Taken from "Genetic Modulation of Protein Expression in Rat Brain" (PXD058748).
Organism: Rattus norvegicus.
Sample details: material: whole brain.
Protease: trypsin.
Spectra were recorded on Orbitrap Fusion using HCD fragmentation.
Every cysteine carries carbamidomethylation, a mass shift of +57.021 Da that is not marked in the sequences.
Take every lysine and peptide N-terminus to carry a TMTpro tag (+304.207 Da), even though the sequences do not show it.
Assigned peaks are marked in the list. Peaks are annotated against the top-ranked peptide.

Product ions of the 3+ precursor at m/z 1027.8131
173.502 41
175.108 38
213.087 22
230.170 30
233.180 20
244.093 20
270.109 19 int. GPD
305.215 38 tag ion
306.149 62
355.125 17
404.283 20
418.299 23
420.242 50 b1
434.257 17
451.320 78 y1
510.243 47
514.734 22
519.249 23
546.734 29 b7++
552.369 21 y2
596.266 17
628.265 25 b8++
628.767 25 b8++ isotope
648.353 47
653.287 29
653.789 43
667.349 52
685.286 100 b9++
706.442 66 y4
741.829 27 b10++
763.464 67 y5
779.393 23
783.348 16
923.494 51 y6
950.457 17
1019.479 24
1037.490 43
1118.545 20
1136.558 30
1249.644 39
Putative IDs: {"DM[Oxidation]HGDSEYNIM[Oxidation]FGPDICGPGTK": "90%"}
PTMs: oxidation on M2 and oxidation on M11; Theoretical neutral mass: 3080.4175 Da; Intensity explained: 43%; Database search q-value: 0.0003; Source protein: Calreticulin (Calr, P18418); Location: 121-142; Observed mass: 3080.417 Da; Order not shown by the fragments: M2-E7, M11-I16, P19-G20